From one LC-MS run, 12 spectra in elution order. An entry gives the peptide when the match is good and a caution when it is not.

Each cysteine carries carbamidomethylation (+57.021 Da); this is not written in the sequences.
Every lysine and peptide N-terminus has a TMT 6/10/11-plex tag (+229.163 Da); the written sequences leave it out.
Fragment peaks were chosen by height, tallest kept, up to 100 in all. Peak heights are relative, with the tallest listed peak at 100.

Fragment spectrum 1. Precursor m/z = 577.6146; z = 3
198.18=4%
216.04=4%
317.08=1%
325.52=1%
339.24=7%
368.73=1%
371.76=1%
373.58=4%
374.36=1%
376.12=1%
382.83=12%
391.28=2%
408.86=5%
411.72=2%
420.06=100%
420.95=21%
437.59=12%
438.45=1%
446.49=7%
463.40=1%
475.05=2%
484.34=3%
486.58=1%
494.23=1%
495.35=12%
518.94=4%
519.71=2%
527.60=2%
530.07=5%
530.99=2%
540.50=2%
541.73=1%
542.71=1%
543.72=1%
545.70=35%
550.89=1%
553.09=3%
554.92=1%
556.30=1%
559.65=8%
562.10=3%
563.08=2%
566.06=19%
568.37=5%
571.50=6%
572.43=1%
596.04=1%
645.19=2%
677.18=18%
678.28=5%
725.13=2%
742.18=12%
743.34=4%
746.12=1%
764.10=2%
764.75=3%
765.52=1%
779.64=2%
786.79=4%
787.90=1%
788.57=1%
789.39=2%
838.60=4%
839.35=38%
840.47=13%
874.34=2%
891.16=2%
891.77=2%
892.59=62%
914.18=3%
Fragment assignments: 645.19 -> y6; 742.18 -> y7 +P; 839.35 -> y8 +P; 420.06 -> y8^2+; 484.34 -> y9^2+ +Q; 677.18 -> b4; 764.10 -> b5 +S; 382.83 -> b5^2+; 892.59 -> b6 +Q; 495.35 -> b7^2+ +P; 678.28 -> b4 M+1; 743.34 -> y7 M+1; 840.47 -> y8 M+1
ID: QDGFSQPPPGNSDR (90%)
Cleavages seen: 5 of 13; Source protein: Sorbin and SH3 domain containing 1 (Sorbs1, A0A5F8MPJ2); Location: 988-1001; Stretches of unproven order: Q1-F4, P9-R14

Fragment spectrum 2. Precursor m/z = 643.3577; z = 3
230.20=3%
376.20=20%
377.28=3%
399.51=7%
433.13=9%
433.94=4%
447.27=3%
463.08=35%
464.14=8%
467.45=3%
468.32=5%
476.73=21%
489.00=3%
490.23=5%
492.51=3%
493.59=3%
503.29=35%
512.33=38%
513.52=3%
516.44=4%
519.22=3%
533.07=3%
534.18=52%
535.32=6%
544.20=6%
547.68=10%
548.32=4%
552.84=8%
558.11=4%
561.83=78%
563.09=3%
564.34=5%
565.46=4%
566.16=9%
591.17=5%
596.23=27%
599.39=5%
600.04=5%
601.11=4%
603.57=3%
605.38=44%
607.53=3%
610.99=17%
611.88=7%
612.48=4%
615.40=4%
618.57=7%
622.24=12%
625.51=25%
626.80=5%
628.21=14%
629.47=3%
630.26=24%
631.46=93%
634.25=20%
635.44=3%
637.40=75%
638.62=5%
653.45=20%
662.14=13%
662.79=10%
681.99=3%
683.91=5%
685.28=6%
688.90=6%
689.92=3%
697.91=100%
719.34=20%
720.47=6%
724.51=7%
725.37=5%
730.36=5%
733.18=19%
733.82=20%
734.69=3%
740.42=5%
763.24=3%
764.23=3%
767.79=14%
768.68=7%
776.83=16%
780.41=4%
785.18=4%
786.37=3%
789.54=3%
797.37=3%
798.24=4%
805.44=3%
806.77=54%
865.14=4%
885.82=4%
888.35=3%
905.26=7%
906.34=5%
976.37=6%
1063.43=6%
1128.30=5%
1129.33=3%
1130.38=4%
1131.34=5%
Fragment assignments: 376.20 -> y1 +K; 463.08 -> y2 +S; 534.18 -> y3 +A; 719.34 -> y5 +NA; 806.77 -> y14^2+; 631.46 -> b4; 476.73 -> b7^2+ +PHS; 512.33 -> b8^2+ +A; 561.83 -> b9^2+ +V; 662.14 -> b11^2+ +SN; 697.91 -> b12^2+ +A; 733.82 -> b13^2+ +A; 776.83 -> b14^2+ +S; 503.29 -> b8-18^2+; 552.84 -> b9-18^2+; 596.23 -> b10-18^2+; 653.45 -> b11-18^2+; 767.79 -> b14-18^2+; 490.23 -> a3; 433.13 -> b6^2+ or y11^3+; 605.38 -> y4 or b10^2+; 637.40 -> prec-18^3+; 377.28 -> y1 M+1; 464.14 -> y2 M+1; 535.32 -> y3 M+1; 720.47 -> y5 M+1
ID: SNSLPHSAVSNAASK (99%)
Cleavages seen: 10 of 14; Stretches of unproven order: N2-L4, P5-S7

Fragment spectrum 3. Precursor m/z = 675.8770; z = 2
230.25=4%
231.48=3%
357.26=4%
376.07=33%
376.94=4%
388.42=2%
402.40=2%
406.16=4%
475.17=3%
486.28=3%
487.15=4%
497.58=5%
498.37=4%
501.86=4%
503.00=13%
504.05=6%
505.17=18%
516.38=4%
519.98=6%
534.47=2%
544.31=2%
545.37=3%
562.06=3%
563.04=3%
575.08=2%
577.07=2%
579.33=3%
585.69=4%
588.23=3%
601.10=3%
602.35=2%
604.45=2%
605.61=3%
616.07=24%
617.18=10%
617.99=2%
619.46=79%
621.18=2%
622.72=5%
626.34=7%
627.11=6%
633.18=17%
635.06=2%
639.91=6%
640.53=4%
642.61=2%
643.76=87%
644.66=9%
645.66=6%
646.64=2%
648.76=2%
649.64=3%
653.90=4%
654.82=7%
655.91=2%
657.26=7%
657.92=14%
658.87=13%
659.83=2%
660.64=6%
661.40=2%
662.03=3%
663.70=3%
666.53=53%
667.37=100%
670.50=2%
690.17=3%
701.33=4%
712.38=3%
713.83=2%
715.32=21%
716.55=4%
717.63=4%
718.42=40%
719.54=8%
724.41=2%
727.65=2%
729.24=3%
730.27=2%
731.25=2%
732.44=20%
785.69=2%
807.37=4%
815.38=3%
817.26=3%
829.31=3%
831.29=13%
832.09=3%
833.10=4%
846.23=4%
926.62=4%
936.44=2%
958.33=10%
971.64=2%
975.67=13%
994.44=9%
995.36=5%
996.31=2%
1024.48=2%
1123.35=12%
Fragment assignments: 376.07 -> y1 +K; 975.67 -> b6; 958.33 -> b6-17; 505.17 -> b2 or y2; 619.46 -> y3 or b3; 715.32 -> b4-17 or y4-17; 732.44 -> y4 or b4; 666.53 -> prec-18^2+; 376.94 -> y1 M+1
ID: M[Oxidation]QNLNEK (80%); alternatively DCNVVASK (5%)

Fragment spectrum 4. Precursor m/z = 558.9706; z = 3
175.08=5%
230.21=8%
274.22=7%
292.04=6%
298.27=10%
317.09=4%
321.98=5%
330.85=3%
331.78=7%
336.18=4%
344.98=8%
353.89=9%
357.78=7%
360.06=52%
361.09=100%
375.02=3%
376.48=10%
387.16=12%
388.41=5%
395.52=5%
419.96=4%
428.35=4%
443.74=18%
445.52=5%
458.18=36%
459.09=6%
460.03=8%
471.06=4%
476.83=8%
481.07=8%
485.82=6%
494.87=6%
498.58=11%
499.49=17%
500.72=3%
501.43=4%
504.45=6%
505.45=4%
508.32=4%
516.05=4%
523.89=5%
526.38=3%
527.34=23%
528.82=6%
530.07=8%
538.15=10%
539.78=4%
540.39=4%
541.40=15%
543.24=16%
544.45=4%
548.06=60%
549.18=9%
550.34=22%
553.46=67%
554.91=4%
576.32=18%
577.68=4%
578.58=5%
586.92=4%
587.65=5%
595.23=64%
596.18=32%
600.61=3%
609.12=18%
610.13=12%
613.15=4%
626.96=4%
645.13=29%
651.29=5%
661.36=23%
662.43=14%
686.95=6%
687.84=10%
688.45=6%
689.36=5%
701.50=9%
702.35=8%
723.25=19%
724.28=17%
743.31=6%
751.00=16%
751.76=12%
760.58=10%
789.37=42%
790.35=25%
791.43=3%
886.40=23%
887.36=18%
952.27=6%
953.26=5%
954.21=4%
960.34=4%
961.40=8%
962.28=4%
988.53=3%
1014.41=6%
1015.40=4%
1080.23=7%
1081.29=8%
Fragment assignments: 175.08 -> y1 +R; 274.22 -> y2 +V; 387.16 -> y3 +L; 458.18 -> y4 +A; 595.23 -> y5 +H; 298.27 -> y5^2+; 723.25 -> y6 +Q; 886.40 -> y7 +Y; 443.74 -> y7^2+; 1014.41 -> y8 +Q; 548.06 -> b3 +GCT; 661.36 -> b4 +L; 789.37 -> b5 +Q; 952.27 -> b6 +Y; 609.12 -> b8^2+ +QH; 645.13 -> b9^2+ +A; 701.50 -> b10^2+ +L; 751.00 -> b11^2+ +V; 530.07 -> b3-18; 459.09 -> y4 M+1; 549.18 -> b3 M+1; 596.18 -> y5 M+1; 790.35 -> b5 M+1; 1015.40 -> y8 M+1
ID: GCTLQYQHALVR (99%)
Cleavages seen: 9 of 11; Source protein: Transmembrane protein 132B (Tmem132b, F7BAB2); Location: 563-574; Stretches of unproven order: G1-T3

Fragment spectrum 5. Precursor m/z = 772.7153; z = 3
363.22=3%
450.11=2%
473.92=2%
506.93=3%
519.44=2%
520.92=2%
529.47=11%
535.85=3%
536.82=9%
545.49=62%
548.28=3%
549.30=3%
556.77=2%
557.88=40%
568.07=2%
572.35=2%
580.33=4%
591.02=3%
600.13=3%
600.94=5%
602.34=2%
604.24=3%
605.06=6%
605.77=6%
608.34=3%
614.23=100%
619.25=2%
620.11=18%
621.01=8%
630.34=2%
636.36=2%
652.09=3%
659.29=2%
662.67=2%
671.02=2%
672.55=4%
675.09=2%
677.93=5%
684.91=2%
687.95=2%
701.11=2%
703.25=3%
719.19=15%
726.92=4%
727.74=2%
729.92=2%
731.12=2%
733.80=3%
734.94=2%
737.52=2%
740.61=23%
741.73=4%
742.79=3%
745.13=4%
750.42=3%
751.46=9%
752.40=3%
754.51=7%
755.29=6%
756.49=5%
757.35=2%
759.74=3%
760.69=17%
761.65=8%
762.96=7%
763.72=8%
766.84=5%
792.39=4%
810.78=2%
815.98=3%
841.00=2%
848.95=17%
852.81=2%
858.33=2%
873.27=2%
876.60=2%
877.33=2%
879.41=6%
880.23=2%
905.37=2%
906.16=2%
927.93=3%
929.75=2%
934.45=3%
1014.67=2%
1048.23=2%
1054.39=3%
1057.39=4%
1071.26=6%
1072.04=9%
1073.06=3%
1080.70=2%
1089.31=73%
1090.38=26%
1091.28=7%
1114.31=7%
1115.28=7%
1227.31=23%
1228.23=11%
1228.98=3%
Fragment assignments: 450.11 -> y4; 1089.31 -> y12; 545.49 -> y12^2+; 848.95 -> y19^2+; 620.11 -> b4; 1057.39 -> b9; 1114.31 -> b10 +G; 557.88 -> b10^2+; 1227.31 -> b11 +I; 614.23 -> b11^2+; 719.19 -> b13^2+ +PL; 621.01 -> b4 M+1; 1090.38 -> y12 M+1; 1228.23 -> b11 M+1
ID: DSSTPGPGEGIPLSNGGGGSTSR (99%)
Cleavages seen: 6 of 22; Source protein: Double-stranded RNA-specific editase 1 (Adarb1, Q91ZS8); Location: 29-51; Stretches of unproven order: D1-T4, P5-E9, P12-L13, S14-G19, S20-R23

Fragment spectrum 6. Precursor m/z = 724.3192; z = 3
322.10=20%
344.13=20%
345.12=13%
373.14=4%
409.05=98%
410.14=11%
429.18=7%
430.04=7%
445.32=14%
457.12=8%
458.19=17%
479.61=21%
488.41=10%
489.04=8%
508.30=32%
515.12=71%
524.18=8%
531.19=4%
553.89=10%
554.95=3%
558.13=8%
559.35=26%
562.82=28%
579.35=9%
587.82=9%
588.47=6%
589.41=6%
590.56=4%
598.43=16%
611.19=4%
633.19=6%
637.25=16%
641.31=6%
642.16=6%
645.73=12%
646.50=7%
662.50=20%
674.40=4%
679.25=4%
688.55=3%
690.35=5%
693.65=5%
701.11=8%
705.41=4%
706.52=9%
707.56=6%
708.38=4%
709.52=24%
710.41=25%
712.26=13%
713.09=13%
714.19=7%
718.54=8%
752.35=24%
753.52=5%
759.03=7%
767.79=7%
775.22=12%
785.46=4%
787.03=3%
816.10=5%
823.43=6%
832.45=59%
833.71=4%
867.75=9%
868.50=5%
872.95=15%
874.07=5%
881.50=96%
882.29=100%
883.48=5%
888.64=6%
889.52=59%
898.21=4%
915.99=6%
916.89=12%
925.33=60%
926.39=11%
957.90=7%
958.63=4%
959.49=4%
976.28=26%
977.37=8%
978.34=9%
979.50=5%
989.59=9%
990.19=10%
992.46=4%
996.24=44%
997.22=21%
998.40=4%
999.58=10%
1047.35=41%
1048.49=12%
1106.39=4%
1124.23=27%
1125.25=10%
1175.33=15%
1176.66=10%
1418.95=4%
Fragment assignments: 322.10 -> y2 +FR; 409.05 -> y3 +S; 508.30 -> y4 +V; 637.25 -> y5 +E; 752.35 -> y6 +D; 881.50 -> y7 +E; 996.24 -> y8 +D; 1124.23 -> y9 +Q; 562.82 -> y9^2+; 598.43 -> y10^2+ +A; 611.19 -> b3 +AM[Oxidation]Y; 889.52 -> b5 +DY; 976.28 -> b6 +S; 1047.35 -> b7 +A; 1175.33 -> b8 +Q; 645.73 -> b9^2+ +D; 710.41 -> b10^2+ +E; 767.79 -> b11^2+ +D; 832.45 -> b12^2+ +E; 882.29 -> b13^2+ +V; 925.33 -> b14^2+ +S; 553.89 -> y9-18^2+; 579.35 -> b8-18^2+; 872.95 -> b13-18^2+; 410.14 -> y3 M+1; 753.52 -> y6 M+1; 977.37 -> b6 M+1; 997.22 -> y8 M+1; 1048.49 -> b7 M+1; 1125.25 -> y9 M+1
ID: AM[Oxidation]YDYSAQDEDEVSFR (99%)
Cleavages seen: 11 of 15; Stretches of unproven order: A1-Y3, D4-Y5, F15-R16

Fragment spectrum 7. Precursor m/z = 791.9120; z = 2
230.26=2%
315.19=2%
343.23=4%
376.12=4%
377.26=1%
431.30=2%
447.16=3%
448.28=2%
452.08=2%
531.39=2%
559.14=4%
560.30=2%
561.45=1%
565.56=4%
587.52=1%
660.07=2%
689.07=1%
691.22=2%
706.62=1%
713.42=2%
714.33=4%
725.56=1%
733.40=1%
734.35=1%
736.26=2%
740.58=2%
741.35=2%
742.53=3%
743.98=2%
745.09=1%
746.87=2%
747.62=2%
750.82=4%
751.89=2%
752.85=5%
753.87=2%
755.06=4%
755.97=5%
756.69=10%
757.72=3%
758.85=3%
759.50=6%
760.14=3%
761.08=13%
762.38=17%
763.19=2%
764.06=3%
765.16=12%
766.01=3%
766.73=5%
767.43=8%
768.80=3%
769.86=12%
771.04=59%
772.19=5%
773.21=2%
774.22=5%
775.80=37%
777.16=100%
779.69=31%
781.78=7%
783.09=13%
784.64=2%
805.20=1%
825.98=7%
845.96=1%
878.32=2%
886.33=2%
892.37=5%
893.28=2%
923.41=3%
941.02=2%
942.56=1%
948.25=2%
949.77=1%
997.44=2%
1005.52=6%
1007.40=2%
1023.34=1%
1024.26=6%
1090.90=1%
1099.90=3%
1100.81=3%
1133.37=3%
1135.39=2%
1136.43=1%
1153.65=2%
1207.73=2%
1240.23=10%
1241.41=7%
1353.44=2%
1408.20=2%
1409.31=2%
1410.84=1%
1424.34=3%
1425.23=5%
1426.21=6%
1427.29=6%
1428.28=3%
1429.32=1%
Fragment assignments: 923.41 -> y8; 1024.26 -> y9 +T; 1240.23 -> y11 +SE; 343.23 -> b1 +I; 559.14 -> b3 +SE; 761.08 -> b5 +TT; 892.37 -> b6 +M; 1005.52 -> b7 +L; 1133.37 -> b8 +Q; 1007.40 -> y9-17; 315.19 -> a1; 893.28 -> b6 M+1; 1241.41 -> y11 M+1
ID: ISETTMLQSGMR (90%)
Cleavages seen: 7 of 11; Source protein: Afadin (Afdn, Q9QZQ1); Location: 477-488; Stretches of unproven order: S2-E3, S9-R12

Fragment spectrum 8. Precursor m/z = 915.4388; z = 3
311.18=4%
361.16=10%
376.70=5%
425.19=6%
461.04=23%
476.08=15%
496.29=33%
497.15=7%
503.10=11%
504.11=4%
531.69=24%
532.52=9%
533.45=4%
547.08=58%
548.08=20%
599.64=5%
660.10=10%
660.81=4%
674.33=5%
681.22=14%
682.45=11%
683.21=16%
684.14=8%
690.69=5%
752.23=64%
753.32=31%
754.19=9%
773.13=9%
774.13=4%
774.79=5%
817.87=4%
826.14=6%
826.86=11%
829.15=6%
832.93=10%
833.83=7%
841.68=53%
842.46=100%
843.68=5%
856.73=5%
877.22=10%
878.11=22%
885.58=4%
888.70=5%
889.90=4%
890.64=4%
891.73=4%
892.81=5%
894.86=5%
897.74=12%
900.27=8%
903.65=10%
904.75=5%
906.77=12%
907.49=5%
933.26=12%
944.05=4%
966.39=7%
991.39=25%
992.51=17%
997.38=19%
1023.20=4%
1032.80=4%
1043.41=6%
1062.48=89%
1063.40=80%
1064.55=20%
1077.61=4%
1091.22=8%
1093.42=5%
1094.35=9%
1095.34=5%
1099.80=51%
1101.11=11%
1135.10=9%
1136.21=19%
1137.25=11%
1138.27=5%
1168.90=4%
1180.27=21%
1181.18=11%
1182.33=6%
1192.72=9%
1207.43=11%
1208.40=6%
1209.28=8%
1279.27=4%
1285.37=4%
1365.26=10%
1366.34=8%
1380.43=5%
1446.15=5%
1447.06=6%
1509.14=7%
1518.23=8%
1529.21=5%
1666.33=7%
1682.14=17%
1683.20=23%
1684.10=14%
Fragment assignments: 361.16 -> y3 +GER; 476.08 -> y4 +D; 547.08 -> y5 +A; 660.10 -> y6 +I; 773.13 -> y7 +L; 933.26 -> y8 +C; 1093.42 -> y9 +C; 1180.27 -> y10 +S; 683.21 -> y12^2+ +GQ; 841.68 -> y15^2+ +PGY; 877.22 -> y16^2+ +A; 997.38 -> y19^2+ +PAA; 681.22 -> b5; 752.23 -> b6 +A; 991.39 -> b9 +PAA; 496.29 -> b9^2+; 1062.48 -> b10 +A; 531.69 -> b10^2+; 826.86 -> b16^2+; 906.77 -> b17^2+ +C; 1099.80 -> b20^2+ +CLI; 1135.10 -> b21^2+ +A; 1192.72 -> b22^2+ +D; 1285.37 -> b24^2+ +GE; 832.93 -> y15-18^2+; 548.08 -> y5 M+1; 753.32 -> b6 M+1; 774.13 -> y7 M+1; 992.51 -> b9 M+1; 1181.18 -> y10 M+1
ID: EGPPAAPAAAPGYGQSCCLIADGER (99%)
Cleavages seen: 14 of 24; Source protein: Histone deacetylase complex subunit SAP30L (Sap30l, Q5SQF8); Location: 12-36; Stretches of unproven order: E1-A5, P7-A9, P11-Y13, G14-Q15, G23-E24

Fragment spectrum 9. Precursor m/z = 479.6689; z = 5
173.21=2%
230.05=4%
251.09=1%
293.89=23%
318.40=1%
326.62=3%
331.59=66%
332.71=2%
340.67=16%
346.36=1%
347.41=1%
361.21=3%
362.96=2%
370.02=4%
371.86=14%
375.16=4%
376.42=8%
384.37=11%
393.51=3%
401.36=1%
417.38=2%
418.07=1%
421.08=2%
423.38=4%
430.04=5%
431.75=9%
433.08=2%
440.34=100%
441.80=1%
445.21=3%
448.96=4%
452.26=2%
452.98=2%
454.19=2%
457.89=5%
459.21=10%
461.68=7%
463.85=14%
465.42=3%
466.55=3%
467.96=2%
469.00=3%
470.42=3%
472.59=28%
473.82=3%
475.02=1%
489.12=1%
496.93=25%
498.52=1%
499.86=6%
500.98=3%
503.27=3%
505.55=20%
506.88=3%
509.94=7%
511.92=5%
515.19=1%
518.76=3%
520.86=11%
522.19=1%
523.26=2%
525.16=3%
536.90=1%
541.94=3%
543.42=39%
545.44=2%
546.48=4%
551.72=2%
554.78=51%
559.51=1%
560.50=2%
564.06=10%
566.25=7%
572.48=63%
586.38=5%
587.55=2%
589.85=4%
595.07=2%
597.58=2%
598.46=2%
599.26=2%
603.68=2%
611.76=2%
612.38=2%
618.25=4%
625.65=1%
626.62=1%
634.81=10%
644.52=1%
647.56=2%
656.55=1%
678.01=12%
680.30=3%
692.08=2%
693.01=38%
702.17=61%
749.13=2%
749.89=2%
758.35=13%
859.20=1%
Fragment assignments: 376.42 -> y1 +K; 586.38 -> y3 +PL; 293.89 -> y3^2+; 371.86 -> y4^2+ +R; 440.34 -> y5^2+ +H; 496.93 -> y6^2+ +I; 634.81 -> y8^2+ +CD; 678.01 -> y9^2+ +S; 505.55 -> y10^3+ +C; 572.48 -> y12^3+ +SL; 543.42 -> b3 +LSL; 680.30 -> b4 +H; 340.67 -> b4^2+; 384.37 -> b5^2+ +S; 520.86 -> b7^2+ +LC; 702.17 -> b10^2+ +SCD; 693.01 -> b10-18^2+; 758.35 -> b11^2+ or y10^2+; 587.55 -> y3 M+1
ID: LSLHSLCSCDIHRPLK (99%)
Cleavages seen: 11 of 15; Source protein: Copine-6 (Cpne6, Q9Z140); Location: 209-224; Stretches of unproven order: L1-L3, C9-D10, P14-L15

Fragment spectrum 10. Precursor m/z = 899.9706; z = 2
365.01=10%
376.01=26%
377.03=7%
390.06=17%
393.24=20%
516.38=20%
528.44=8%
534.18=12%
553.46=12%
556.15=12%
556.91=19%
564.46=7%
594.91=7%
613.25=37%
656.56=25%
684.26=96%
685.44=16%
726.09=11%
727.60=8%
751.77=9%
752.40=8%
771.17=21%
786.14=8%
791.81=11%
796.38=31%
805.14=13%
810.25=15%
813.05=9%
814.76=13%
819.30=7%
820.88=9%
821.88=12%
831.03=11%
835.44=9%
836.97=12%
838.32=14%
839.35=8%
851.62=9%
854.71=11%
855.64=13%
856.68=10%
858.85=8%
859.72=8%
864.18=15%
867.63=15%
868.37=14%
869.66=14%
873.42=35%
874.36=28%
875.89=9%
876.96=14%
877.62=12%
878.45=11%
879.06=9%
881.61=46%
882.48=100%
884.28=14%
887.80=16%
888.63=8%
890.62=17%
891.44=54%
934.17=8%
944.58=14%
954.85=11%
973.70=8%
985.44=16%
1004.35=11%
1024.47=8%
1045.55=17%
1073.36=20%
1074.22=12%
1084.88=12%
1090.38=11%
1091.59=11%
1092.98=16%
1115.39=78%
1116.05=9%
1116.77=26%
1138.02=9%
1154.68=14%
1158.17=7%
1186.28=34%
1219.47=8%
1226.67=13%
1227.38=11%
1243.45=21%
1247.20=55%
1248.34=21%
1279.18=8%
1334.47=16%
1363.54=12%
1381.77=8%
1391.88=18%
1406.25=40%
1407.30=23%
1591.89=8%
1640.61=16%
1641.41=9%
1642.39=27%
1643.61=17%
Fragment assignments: 613.25 -> y6; 726.09 -> y7 +I; 1115.39 -> y10 +PYE; 1243.45 -> y11 +Q; 1406.25 -> y12 +Y; 393.24 -> b1 +Y; 556.15 -> b2 +Y; 684.26 -> b3 +Q; 1073.36 -> b6 +PYE; 1186.28 -> b7 +I; 838.32 -> y8-17; 365.01 -> a1; 685.44 -> b3 M+1; 839.35 -> y8-17 M+1; 1074.22 -> b6 M+1; 1407.30 -> y12 M+1
ID: YYQPYEIPAVNGR (99%)
Cleavages seen: 5 of 12; Stretches of unproven order: P4-E6, P8-R13

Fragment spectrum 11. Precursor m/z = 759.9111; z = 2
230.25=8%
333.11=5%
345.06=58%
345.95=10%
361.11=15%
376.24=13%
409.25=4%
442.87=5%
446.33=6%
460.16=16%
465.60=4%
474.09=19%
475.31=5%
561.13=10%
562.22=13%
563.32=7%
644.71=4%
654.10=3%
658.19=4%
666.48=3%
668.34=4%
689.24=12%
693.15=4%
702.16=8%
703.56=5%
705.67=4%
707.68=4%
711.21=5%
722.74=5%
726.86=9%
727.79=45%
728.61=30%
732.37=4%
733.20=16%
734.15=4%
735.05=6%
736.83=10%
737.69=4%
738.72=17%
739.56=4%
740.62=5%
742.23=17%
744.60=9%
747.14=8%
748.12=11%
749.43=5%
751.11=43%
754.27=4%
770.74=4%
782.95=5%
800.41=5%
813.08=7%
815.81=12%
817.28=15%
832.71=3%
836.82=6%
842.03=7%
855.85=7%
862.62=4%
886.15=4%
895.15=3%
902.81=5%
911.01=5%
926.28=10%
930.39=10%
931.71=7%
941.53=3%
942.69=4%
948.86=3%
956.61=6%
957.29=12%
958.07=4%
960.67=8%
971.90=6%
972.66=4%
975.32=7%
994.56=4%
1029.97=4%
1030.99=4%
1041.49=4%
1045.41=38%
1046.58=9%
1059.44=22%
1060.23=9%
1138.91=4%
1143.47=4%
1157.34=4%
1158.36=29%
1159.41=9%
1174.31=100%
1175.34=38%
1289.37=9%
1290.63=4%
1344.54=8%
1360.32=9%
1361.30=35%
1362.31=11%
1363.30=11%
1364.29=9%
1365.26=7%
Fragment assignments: 345.06 -> y3 +LGR; 460.16 -> y4 +D; 702.16 -> y6 +LE; 1045.41 -> y9 +SQQ; 1158.36 -> y10 +I; 361.11 -> b1 +M; 474.09 -> b2 +I; 561.13 -> b3 +S; 689.24 -> b4 +Q; 817.28 -> b5 +Q; 930.39 -> b6 +L; 1059.44 -> b7 +E; 1174.31 -> b8 +D; 1344.54 -> b10 +LG; 1041.49 -> b7-18; 1157.34 -> b8-17; 333.11 -> a1; 751.11 -> prec-18^2+; 1046.58 -> y9 M+1; 1159.41 -> y10 M+1; 1175.34 -> b8 M+1
ID: MISQQLEDLGR (99%)
Cleavages seen: 9 of 10; Source protein: Utrophin (Utrn, E9Q6R7); Location: 782-792; Stretches of unproven order: L9-G10

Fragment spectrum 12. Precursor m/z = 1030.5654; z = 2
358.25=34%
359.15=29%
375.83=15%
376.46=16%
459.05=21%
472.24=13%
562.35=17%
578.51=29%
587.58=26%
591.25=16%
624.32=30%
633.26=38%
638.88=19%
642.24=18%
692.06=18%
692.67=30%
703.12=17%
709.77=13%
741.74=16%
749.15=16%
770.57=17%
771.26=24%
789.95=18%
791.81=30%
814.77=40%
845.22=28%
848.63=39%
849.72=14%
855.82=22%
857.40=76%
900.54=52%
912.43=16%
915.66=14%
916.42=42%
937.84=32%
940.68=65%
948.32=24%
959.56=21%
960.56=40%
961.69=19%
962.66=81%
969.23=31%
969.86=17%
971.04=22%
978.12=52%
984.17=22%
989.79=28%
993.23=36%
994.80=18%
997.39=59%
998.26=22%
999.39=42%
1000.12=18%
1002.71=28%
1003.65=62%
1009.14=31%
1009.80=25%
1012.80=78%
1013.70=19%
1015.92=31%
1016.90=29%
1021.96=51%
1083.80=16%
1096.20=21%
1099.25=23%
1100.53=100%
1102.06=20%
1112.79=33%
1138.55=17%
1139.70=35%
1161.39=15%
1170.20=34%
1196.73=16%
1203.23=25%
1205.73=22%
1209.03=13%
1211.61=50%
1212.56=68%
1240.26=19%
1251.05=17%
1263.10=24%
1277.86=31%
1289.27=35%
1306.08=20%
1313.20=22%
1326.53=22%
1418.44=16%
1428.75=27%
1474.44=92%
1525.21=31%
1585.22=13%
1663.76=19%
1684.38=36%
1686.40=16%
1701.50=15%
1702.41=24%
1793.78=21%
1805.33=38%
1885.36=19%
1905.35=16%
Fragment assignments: 562.35 -> y3 +ADK; 633.26 -> y4 +A; 960.56 -> y7 +PET; 1418.44 -> y11; 709.77 -> y11^2+; 472.24 -> b2 +EL; 642.24 -> b4 +GI; 771.26 -> b5 +E; 900.54 -> b6 +E; 1100.53 -> b8 +SL; 1326.53 -> b10 +PE; 358.25 -> y1-18; 624.32 -> b4-18; 961.69 -> y7 M+1
ID: ELGIEESLPETAADK (98%)
Cleavages seen: 8 of 14; Stretches of unproven order: E1-L2, G3-I4, S7-L8, P9-E10, A13-K15

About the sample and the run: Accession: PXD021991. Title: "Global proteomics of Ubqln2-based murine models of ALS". The study covers Homo sapiens and Mus musculus. The study asks how loss or mutation of the proteasome shuttle UBQLN2, linked to familial ALS/FTD, changes the proteome of mouse neural tissue. This dataset is one TMT10-plex of hippocampus from Ubqln2 knockout and wild-type littermate male mice. It was split into 12 high-pH reversed-phase fractions, each analysed by SPS-MS3. Urea lysis, reduction/alkylation, methanol-chloroform precipitation, LysC/trypsin digestion, TMT10-plex labelling, basic-pH reversed-phase fractionation (12 fractions), nanoLC C18 with SPS-MS3 on an Orbitrap Fusion. Sample details: material: hippocampus; tmt channels: Ubqln2 knockout and wild type littermates mixed; method: TMT10-plex SPS-MS3, Orbitrap Fusion; fraction: 7. Protease used: trypsin. Frag. method: CID. Fragment m/z values are accurate only to about 0.5.